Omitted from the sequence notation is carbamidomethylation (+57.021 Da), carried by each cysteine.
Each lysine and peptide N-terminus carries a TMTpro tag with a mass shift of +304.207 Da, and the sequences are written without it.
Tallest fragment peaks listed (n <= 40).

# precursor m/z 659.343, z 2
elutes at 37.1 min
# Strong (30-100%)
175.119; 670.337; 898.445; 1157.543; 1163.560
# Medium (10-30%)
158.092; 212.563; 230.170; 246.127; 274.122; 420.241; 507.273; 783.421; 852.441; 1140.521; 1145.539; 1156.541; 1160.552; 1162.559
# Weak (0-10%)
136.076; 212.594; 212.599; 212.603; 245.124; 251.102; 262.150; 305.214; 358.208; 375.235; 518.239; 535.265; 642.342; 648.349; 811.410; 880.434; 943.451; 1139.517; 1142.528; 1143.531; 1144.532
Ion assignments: y1 (175.12), y2 (262.15), y3 (375.24), y4 (535.27), y5 (648.35), y6 (811.41), y7 (898.45), b1 (420.24), b2 (507.27), b3 (670.34), b4 (783.42), b5 (943.45), y1-NH3 (158.09), y2-NH3 (245.12), y3-NH3 (358.21), y4-NH3 (518.24), y7-H2O (880.43), a3 (642.34), internal LC-CO (246.13), internal SY (251.10), internal LC (274.12), Y immonium (136.08), intact tag (305.21)
Match: DSYLCLSR (99%)
Mods: only the fixed ones
Formula: C50[13C]7H93N13[15N]2O18S
Explained intensity: 60%
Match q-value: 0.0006
Protein match: Leucine-rich repeat LGI family, member 3 (Lgi3, D3ZN61)
Protein's organism: Rattus norvegicus
Neutral mass: 1316.671 Da

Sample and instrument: Sample from Rattus norvegicus. Sample details: material: whole brain. Digestion of the proteins employed trypsin. Run on Orbitrap Fusion, fragmented with HCD.